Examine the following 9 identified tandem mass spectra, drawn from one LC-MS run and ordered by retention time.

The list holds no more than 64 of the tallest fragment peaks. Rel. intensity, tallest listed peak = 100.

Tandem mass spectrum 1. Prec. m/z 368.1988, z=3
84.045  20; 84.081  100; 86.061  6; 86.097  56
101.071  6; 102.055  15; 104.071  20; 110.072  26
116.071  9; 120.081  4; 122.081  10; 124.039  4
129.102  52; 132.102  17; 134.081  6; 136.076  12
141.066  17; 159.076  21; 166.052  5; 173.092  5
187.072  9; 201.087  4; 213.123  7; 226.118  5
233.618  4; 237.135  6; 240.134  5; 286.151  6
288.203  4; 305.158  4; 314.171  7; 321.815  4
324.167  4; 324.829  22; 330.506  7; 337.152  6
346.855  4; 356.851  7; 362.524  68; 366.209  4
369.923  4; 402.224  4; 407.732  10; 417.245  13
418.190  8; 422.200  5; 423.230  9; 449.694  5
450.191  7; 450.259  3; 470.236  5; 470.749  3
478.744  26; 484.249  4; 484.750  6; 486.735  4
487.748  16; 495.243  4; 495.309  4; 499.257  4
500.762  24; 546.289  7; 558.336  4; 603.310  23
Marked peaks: y1 +L 132.102; y2 +R 288.203; y3 +E 417.245; y4 +E 546.289; y5 +G 603.310; y6²⁺ +K 366.209; y7²⁺ +N 423.230; y8²⁺ +E 487.748; y8-H2O²⁺ 478.744; b2-H2O 240.134; p-NH3³⁺ 362.524; immonium E-H2O 84.045; immonium K-NH3 84.081; immonium L/I 86.097; immonium E 102.055
Likeliest peptide: KENKGEERL (99%)
Theoretical neutral mass: 1101.5778 Da
Bond coverage: 8 of 8
Precursor neutral mass: 1101.575 Da
Residues the ladder does not order: none

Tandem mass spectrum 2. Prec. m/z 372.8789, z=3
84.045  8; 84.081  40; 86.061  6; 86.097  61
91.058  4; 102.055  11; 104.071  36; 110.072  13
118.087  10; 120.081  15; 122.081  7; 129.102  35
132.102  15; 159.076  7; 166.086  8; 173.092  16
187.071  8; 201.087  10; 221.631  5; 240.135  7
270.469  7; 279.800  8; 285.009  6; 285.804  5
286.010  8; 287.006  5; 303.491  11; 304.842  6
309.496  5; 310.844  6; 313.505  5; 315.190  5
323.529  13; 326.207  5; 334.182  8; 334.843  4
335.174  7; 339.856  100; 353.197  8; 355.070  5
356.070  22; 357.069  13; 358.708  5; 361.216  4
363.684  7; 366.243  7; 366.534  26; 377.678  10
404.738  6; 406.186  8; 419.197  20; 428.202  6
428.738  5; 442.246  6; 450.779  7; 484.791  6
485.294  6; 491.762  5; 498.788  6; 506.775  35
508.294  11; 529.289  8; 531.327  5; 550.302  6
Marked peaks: y1 +V 118.087; y3 +RS 361.216; y5 +GI 531.327; b3²⁺ +RER 221.631; b9-NH3²⁺ 491.762; immonium E-H2O 84.045; immonium L/I 86.097; immonium E 102.055
Likeliest peptide: RERGSGIRSV (90%)
Theoretical neutral mass: 1115.6160 Da
Bond coverage: 4 of 9
Precursor neutral mass: 1115.615 Da
Residues the ladder does not order: R1-R3, G4-S5, G6-I7, R8-S9

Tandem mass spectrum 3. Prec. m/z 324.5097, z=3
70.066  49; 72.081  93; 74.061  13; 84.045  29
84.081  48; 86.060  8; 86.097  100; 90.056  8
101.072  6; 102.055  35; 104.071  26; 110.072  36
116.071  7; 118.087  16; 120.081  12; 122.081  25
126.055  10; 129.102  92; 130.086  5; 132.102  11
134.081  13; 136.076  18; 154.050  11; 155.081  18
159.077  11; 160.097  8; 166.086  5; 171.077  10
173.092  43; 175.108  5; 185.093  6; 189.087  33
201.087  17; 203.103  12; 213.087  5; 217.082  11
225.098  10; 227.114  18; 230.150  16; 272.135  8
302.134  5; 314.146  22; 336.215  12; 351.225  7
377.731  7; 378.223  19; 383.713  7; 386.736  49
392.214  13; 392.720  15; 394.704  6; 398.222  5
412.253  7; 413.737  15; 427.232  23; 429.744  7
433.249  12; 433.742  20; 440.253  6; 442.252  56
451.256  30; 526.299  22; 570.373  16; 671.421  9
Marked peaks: y1 +A 90.056; y2 +H 227.114; y3 +S 314.146; y4 +I 427.232; y5 +V 526.299; y7²⁺ +TK 378.223; b2 +SE 217.082; y8-H2O²⁺ 433.742; a2 189.087; immonium V 72.081; immonium T 74.061; immonium E-H2O 84.045; immonium K-NH3 84.081; immonium L/I 86.097; immonium E 102.055; immonium H 110.072
Likeliest peptide: SETKVISHA (99%)
Theoretical neutral mass: 970.5084 Da
Bond coverage: 6 of 8
Precursor neutral mass: 970.507 Da
Residues the ladder does not order: S1-E2, T3-K4

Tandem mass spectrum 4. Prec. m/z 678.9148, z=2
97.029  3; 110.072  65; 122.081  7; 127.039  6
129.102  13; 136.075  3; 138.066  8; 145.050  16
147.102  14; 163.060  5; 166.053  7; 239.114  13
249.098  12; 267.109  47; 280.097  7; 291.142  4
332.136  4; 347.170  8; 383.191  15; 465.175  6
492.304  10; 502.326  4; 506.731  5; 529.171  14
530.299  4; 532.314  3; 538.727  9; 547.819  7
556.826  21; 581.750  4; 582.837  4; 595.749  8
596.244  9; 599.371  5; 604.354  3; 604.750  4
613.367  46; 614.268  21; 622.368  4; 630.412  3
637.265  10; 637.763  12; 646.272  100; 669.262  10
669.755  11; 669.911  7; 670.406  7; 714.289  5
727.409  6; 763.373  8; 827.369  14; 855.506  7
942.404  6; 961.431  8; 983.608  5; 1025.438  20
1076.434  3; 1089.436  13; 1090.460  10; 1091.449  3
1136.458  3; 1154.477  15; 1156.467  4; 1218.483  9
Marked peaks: y4 502.326; y5 +K 630.412; b6 727.409; b7 +K 855.506; b8 +K 983.608; b8²⁺ 492.304; b9²⁺ +E 556.826; b10²⁺ +L 613.367; b9-H2O²⁺ 547.819; b10-H2O²⁺ 604.354; p-H2O²⁺ 669.911; p-NH3²⁺ 670.406
Likeliest peptide: REKLAEKKELL (98%)
Theoretical neutral mass: 1355.8136 Da
Bond coverage: 5 of 10
Precursor neutral mass: 1355.815 Da
Residues the ladder does not order: R1-E6

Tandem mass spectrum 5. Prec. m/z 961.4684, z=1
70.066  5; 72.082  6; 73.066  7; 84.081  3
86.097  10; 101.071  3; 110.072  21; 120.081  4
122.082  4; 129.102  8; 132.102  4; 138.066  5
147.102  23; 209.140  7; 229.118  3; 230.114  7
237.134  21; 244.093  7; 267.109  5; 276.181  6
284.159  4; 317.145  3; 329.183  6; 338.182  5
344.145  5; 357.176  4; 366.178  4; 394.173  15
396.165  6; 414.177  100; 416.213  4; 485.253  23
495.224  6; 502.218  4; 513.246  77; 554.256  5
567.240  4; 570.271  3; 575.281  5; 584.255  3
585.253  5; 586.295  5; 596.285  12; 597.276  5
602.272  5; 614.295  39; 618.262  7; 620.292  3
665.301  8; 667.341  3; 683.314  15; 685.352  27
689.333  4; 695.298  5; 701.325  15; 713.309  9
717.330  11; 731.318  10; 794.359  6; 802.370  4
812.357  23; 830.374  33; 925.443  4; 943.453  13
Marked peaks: y1 +I 132.102; y6 685.352; b3 +FEH 414.177; b4 +V 513.246; b5 +T 614.295; b6 +S 701.325; b7 +E 830.374; y6-H2O 667.341; b5-H2O 596.285; b6-H2O 683.314; b7-H2O 812.357; a4 485.253; a5 586.295; a7 802.370; p-H2O 943.453; HV-CO internal 209.140; HV internal 237.134; EH internal 267.109; HVT internal 338.182; EHV internal 366.178; immonium V 72.082; immonium L/I 86.097; immonium H 110.072; immonium F 120.081
Likeliest peptide: FEHVTSEI (90%)
Theoretical neutral mass: 960.4553 Da
Bond coverage: 6 of 7
Precursor neutral mass: 960.461 Da
Residues the ladder does not order: F1-E2

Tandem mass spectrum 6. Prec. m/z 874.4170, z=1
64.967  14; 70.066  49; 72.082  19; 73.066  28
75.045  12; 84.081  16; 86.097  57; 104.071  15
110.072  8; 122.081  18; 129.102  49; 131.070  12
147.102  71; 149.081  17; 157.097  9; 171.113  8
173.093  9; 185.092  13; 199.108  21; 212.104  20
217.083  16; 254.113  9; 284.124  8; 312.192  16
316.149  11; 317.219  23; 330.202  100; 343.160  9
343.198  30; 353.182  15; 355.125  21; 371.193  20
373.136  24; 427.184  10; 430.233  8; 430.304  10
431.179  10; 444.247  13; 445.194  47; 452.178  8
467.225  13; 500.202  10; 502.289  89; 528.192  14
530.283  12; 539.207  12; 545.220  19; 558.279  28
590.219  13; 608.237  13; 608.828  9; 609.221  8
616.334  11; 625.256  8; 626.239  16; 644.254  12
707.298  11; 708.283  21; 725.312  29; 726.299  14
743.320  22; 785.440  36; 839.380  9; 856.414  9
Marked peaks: y3 +PTL 330.202; y4 +N 444.247; b3 +SDI 316.149; b4 +D 431.179; b5 +N 545.220; b7 +PT 743.320; y3-H2O 312.192; b5-NH3 528.192; b6-NH3 625.256; b7-H2O 725.312; b7-NH3 726.299; p-H2O 856.414; IDN internal 343.160; immonium P 70.066; immonium L/I 86.097
Likeliest peptide: SDIDNPTL (95%)
Theoretical neutral mass: 873.4080 Da
Bond coverage: 4 of 7
Precursor neutral mass: 873.410 Da
Residues the ladder does not order: S1-I3, P6-T7
Another precursor seems to contribute: EENPSSVL/1 at m/z 874.42, with b3 373.136; y5 502.289; y6 616.334; b6 644.254

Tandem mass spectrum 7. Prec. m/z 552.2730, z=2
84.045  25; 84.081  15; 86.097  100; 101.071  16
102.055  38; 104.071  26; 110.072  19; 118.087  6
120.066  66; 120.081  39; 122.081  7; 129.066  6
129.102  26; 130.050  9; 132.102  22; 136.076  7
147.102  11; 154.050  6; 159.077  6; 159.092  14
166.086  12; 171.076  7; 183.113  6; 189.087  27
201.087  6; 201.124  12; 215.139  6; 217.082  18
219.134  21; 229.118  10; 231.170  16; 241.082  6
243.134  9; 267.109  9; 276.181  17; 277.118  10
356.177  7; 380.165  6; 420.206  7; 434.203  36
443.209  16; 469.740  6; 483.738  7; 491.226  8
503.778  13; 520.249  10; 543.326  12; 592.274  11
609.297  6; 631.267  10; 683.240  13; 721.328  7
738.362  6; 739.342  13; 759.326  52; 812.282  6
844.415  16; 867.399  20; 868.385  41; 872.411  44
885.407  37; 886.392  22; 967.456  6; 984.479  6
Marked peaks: y1 +T 120.066; y2 +V 219.134; b5 609.297; b7 +FE 885.407; b7²⁺ 443.209; b8 +V 984.479; y1-H2O 102.055; y2-H2O 201.124; b2-NH3 241.082; b4-NH3 491.226; b5-NH3 592.274; b6-H2O 738.362; b6-NH3 739.342; b7-H2O 867.399; b7-NH3 868.385; b7-H2O²⁺ 434.203; b8-NH3 967.456; b8-H2O²⁺ 483.738; a1 101.071; EL-CO internal 215.139; EV internal 229.118; EL internal 243.134; FE internal 277.118; immonium E-H2O 84.045; immonium L/I 86.097; immonium H 110.072; immonium F 120.081
Likeliest peptide: QELHTFEVT (90%)
Theoretical neutral mass: 1102.5295 Da
Bond coverage: 3 of 8
Precursor neutral mass: 1102.531 Da
Residues the ladder does not order: Q1-T5, F6-E7

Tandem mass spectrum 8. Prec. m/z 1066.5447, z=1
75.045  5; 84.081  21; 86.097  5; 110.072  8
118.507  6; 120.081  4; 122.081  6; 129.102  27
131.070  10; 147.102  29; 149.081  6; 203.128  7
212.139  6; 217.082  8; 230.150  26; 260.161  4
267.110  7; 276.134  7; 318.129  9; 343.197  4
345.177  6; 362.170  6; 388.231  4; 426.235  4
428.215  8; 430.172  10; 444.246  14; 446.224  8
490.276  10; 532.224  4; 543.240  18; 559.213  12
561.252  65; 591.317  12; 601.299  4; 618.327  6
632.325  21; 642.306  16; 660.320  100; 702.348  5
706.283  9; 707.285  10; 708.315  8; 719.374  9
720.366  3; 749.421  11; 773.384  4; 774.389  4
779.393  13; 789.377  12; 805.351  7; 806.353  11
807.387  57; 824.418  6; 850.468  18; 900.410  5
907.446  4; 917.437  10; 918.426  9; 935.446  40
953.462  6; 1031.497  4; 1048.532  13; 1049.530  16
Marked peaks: y2 +QL 260.161; y6 749.421; y7 +T 850.468; b2 +SE 217.082; b3 +T 318.129; b4 +K 446.224; b5 +D 561.252; b6 +V 660.320; b7 +F 807.387; b8 +Q 935.446; b4-H2O 428.215; b5-H2O 543.240; b6-H2O 642.306; b7-H2O 789.377; b8-H2O 917.437; b8-NH3 918.426; a6 632.325; a7 779.393; a8 907.446; p-H2O 1048.532; TK-H2O internal 212.139; TK internal 230.150; FQ internal 276.134; KDV internal 343.197; TKD internal 345.177; DVF internal 362.170; TKDV internal 444.246; immonium K-NH3 84.081; immonium L/I 86.097; immonium F 120.081; p-H2O isotope 1049.530
Likeliest peptide: SETKDVFQL (99%)
Theoretical neutral mass: 1065.5342 Da
Bond coverage: 7 of 8
Precursor neutral mass: 1065.537 Da
Residues the ladder does not order: S1-E2

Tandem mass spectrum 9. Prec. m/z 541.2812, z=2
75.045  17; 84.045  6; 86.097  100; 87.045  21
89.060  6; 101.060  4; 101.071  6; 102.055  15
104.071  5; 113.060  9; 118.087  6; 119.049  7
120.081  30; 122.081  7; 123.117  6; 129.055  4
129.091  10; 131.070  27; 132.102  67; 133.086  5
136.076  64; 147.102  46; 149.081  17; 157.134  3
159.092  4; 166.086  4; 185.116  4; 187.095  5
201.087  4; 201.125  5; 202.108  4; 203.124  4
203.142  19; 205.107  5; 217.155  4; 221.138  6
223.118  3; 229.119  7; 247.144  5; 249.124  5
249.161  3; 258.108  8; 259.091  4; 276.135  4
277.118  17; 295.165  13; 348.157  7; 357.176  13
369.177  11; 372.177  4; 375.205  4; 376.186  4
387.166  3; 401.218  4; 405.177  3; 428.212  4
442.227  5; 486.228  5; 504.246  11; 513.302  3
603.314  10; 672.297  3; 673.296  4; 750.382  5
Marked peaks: y1 +L 132.102; y2 +A 203.142; b2 +VE 229.119; b3 +Q 357.176; b4 +F 504.246; b5 +V 603.314; b6 +F 750.382; a2 201.125; FEA internal 348.157; QFV internal 375.205; VFE internal 376.186; EQF-H2O internal 387.166; EQF internal 405.177; immonium E-H2O 84.045; immonium L/I 86.097; immonium Q 101.071; immonium E 102.055; immonium F 120.081
Likeliest peptide: VEQFVFEAL (99%)
Theoretical neutral mass: 1080.5492 Da
Bond coverage: 7 of 8
Precursor neutral mass: 1080.548 Da
Residues the ladder does not order: V1-E2

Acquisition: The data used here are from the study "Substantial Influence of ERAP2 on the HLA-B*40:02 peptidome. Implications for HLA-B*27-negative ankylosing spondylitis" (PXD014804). Sample origin: Homo sapiens. Note that the peptides were measured with no protease digestion. Instrument and fragmentation method: Q Exactive, HCD.